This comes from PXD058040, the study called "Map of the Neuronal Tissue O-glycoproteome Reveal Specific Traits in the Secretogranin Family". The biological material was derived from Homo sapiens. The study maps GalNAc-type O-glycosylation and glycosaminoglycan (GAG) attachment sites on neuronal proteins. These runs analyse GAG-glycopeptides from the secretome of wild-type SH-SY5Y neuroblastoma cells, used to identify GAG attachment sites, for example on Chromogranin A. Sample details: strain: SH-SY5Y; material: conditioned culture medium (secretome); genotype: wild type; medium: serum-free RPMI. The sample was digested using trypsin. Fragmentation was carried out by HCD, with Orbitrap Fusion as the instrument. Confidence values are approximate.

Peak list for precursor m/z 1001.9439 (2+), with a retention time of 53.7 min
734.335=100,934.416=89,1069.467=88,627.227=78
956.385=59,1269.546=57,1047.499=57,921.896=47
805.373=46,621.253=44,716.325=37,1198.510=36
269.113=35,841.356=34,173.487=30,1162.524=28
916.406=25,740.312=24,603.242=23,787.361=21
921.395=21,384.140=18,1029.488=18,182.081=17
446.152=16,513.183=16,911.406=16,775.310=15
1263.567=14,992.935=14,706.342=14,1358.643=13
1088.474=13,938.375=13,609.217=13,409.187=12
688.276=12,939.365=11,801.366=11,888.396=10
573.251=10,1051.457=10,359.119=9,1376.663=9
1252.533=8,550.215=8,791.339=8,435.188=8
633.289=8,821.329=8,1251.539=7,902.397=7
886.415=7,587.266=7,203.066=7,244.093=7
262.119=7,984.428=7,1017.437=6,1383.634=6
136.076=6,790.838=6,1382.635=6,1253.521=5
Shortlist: {"TAFDDAIAELDTLNEDSY": "very strong"}
Modifications: none
Mass error: +2.1 ppm
Bond coverage: 14 of 17
From protein: 14-3-3 protein gamma (YWHAG, P61981)
Cleavage: one end was not made by the enzyme
Stretches of unproven order: T1-D4
Matched peaks:
734.335=100 b7,934.416=89 b9,1069.467=88 y9,627.227=78 y5
956.385=59 y8,1269.546=57 y11,1047.499=57 b10,921.896=47 none
805.373=46 b8,621.253=44 b6,716.325=37 b7-H2O,1198.510=36 y10
269.113=35 y2,841.356=34 y7,173.487=30 none,1162.524=28 b11
916.406=25 b9-H2O,740.312=24 y6,603.242=23 b6-H2O,787.361=21 b8-H2O
921.395=21 none,384.140=18 y3,1029.488=18 b10-H2O,182.081=17 y1
446.152=16 internal-NEDS,513.183=16 y4,911.406=16 none,775.310=15 none
1263.567=14 b12,992.935=14 precursor-H2O(2+),706.342=14 a7,1358.643=13 b13-H2O
1088.474=13 none,938.375=13 y8-H2O,609.217=13 y5-H2O,409.187=12 none
688.276=12 none,939.365=11 y8-NH3,801.366=11 none,888.396=10 none
573.251=10 none,1051.457=10 y9-H2O,359.119=9 internal-NED,1376.663=9 b13
1252.533=8 y11-NH3,550.215=8 b5,791.339=8 none,435.188=8 b4
633.289=8 none,821.329=8 none,1251.539=7 y11-H2O,902.397=7 none
886.415=7 none,587.266=7 none,203.066=7 internal-DS,244.093=7 internal-NE
262.119=7 none,984.428=7 none,1017.437=6 none,1383.634=6 y12 M+1
136.076=6 Imm-Y,790.838=6 none,1382.635=6 y12,1253.521=5 none